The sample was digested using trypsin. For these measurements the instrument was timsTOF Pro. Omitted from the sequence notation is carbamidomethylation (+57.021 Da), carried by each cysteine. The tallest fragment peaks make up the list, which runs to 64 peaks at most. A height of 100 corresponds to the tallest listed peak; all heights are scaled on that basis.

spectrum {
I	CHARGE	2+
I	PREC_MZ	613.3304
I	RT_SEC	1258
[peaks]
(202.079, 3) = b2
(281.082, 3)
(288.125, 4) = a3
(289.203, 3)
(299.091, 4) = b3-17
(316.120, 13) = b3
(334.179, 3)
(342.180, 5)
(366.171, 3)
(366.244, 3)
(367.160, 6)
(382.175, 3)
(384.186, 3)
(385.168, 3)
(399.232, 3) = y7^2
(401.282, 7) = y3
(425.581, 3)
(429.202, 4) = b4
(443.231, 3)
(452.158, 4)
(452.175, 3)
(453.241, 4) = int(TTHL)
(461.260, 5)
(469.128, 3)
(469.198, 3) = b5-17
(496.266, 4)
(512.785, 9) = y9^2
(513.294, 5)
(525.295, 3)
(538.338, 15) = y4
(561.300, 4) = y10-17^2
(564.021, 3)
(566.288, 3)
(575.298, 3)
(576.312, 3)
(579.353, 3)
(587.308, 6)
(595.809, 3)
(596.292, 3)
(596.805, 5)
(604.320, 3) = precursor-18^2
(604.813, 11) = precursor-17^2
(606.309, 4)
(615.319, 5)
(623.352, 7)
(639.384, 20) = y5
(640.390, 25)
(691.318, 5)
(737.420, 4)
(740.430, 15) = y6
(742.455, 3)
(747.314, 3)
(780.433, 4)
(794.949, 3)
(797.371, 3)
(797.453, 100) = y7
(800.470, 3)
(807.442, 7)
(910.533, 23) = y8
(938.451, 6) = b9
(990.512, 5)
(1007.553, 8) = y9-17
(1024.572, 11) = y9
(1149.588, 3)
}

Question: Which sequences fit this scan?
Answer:
  SNNLGTTHLLR [secure]